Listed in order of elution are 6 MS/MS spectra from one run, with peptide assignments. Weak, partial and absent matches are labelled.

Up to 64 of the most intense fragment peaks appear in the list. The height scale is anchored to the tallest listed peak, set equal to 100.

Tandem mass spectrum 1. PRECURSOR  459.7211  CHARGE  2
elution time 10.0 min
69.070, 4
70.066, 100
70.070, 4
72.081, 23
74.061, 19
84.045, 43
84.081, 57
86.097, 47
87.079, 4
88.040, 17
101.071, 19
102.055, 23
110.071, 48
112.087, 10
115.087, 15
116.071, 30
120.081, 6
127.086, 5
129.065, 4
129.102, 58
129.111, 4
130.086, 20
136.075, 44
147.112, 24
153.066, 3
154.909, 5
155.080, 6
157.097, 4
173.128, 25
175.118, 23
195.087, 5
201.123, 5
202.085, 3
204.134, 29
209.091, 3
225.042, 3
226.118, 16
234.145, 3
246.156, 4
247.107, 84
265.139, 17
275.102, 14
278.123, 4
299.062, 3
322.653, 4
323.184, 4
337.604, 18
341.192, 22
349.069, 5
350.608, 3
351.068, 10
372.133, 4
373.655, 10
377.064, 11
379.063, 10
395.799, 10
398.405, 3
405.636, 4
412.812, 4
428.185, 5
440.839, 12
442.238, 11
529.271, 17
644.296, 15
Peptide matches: no confident match

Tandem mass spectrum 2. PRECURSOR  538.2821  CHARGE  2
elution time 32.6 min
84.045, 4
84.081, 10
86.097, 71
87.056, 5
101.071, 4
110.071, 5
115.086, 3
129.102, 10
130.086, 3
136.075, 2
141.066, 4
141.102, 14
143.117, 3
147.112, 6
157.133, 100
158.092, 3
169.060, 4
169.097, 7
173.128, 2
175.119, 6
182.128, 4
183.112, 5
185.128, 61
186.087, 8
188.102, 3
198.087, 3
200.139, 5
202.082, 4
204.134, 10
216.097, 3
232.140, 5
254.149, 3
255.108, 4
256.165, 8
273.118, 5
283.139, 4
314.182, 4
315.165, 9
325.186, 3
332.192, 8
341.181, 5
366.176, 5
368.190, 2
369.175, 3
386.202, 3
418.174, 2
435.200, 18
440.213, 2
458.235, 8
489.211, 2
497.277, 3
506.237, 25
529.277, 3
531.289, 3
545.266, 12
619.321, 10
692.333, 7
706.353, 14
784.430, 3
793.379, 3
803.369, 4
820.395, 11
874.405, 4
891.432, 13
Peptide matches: {"QVGLM[+15.9949]VQER": "90%"}
Annotated peaks: 175.119 = y1, 531.289 = y4, 545.266 = b5, 158.092 = y1-NH3, 784.430 = y7-CH4SO, 101.071 = a1, 200.139 = a2, 529.277 = p-H2O 2+, 84.045 = imm(E-H2O), 86.097 = imm(L/I)

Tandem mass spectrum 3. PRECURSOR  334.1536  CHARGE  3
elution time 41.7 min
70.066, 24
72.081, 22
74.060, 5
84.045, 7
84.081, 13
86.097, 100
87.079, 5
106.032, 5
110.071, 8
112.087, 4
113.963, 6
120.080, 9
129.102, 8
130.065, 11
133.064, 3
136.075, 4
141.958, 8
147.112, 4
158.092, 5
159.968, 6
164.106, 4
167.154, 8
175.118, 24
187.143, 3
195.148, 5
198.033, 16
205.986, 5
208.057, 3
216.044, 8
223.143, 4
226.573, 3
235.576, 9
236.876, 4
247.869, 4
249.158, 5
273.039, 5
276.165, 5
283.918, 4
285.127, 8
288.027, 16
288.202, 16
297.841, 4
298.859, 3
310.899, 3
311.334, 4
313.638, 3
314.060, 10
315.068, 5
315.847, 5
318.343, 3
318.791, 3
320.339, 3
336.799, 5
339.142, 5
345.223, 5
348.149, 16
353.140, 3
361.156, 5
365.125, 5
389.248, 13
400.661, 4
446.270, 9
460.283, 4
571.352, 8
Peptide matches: unknown

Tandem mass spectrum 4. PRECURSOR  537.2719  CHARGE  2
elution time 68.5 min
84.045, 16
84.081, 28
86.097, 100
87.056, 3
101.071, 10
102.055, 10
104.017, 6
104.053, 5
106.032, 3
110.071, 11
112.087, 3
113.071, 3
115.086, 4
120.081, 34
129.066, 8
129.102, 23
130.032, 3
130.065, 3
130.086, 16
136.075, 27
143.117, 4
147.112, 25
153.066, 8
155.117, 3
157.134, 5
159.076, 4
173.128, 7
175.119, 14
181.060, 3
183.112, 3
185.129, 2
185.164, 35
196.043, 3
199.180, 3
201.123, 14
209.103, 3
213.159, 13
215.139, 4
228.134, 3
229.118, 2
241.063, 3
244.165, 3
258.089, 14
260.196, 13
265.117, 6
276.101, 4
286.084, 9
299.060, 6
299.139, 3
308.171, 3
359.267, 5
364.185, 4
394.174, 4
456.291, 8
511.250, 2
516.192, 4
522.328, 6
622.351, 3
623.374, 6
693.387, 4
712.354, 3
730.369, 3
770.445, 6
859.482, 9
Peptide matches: {"EC[+71.0371]FTYVLK": "99%"}
Annotated peaks: 147.112 = y1, 260.196 = y2, 359.267 = y3, 522.328 = y4, 623.374 = y5, 770.445 = y6, 129.102 = y1-H2O, 130.086 = y1-NH3, 286.084 = b2-H2O, 102.055 = a1, 276.101 = a2, 185.164 = int. VL-CO, 213.159 = int. VL, 265.117 = int. TY, 364.185 = int. TYV, 511.250 = int. FTYV, 84.045 = imm(E-H2O), 84.081 = imm(K-NH3), 86.097 = imm(L/I), 120.081 = imm(F), 136.075 = imm(Y)

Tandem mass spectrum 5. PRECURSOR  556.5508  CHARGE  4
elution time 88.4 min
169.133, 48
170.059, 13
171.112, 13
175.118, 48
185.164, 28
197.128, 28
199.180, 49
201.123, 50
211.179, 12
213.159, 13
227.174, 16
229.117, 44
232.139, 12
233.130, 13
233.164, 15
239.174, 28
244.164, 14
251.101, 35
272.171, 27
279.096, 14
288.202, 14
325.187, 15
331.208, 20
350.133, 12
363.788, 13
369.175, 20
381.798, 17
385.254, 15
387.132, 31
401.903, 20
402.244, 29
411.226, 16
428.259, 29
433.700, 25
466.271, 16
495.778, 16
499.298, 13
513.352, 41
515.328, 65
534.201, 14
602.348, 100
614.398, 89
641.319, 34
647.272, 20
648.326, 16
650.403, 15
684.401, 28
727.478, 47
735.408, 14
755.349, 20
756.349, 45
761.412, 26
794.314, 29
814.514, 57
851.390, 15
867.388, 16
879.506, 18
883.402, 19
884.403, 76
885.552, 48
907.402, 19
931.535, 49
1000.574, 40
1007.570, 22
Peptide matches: {"M[+15.9949]IPC[+71.0371]DFLIPVQTQHPIRK": "90%"}
Annotated peaks: 513.352 = y4, 650.403 = y5, 879.506 = y7, 1007.570 = y8, 602.348 = y10 2+, 401.903 = y10 3+, 794.314 = b6, 907.402 = b7, 495.778 = y8-NH3 2+, 197.128 = b2-CH4SO, 233.130 = a2

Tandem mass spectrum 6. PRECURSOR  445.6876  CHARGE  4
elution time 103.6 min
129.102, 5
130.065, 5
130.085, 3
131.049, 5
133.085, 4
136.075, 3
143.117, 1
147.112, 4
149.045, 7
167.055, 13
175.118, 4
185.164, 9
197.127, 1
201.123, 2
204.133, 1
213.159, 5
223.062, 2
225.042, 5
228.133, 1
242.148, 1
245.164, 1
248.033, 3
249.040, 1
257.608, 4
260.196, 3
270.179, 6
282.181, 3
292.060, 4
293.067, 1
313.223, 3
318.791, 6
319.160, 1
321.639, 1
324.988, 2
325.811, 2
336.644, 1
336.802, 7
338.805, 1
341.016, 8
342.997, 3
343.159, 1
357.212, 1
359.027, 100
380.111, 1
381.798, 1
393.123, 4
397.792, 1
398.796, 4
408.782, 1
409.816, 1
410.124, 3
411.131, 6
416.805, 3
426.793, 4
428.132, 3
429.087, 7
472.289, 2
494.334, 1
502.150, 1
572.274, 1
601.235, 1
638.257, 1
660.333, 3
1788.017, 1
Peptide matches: none found

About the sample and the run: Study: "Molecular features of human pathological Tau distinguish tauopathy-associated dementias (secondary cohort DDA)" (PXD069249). Sample: Homo sapiens. The protease here was trypsin. Tandem mass spectra were obtained on Q Exactive HF by means of HCD fragmentation.